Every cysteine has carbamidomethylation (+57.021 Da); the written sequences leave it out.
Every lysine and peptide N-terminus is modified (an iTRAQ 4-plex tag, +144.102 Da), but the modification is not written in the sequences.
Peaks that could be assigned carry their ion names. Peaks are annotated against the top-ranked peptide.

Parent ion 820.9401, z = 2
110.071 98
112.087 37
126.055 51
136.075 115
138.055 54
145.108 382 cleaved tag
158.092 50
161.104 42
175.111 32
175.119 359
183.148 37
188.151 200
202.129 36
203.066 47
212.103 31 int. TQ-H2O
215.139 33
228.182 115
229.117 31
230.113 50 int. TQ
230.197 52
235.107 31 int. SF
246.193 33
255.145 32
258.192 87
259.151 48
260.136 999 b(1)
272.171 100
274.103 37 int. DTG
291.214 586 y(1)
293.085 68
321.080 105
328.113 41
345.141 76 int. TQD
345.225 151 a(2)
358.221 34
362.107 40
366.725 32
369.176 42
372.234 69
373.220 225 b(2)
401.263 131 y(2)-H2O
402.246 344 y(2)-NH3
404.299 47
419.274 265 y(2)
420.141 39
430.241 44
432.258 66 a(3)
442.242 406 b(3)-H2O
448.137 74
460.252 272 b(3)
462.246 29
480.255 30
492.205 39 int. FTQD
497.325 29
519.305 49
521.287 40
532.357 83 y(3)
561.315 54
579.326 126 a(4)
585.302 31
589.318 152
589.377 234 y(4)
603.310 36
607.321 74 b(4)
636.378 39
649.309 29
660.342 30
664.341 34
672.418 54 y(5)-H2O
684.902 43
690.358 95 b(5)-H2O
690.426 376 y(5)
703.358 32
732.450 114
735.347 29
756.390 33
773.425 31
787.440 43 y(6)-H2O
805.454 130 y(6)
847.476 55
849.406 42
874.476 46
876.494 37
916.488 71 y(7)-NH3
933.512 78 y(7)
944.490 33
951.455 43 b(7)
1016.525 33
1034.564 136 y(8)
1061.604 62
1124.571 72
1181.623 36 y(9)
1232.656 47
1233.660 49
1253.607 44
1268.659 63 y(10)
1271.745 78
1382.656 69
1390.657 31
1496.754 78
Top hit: DISFTQDTGLQK, near certain
Precursor error: -0.3 ppm | Explained intensity: 59% | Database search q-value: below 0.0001 | From protein: SPEM family member 3 (Spem3, A0A1B0GT45) | Position in protein: 687-698 | Protein's organism: Mus musculus | Observed mass: 1639.866 Da | Residues whose order the peaks leave open: none

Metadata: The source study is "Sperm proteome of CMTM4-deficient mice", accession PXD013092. Taxonomy: Mus musculus. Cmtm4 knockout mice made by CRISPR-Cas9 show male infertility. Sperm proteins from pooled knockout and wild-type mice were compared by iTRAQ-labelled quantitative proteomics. Sample conditions: material: sperm; itraq mix: Cmtm4 knockout and wild type. The protease used was trypsin. The experiment used Q Exactive as its mass spectrometer.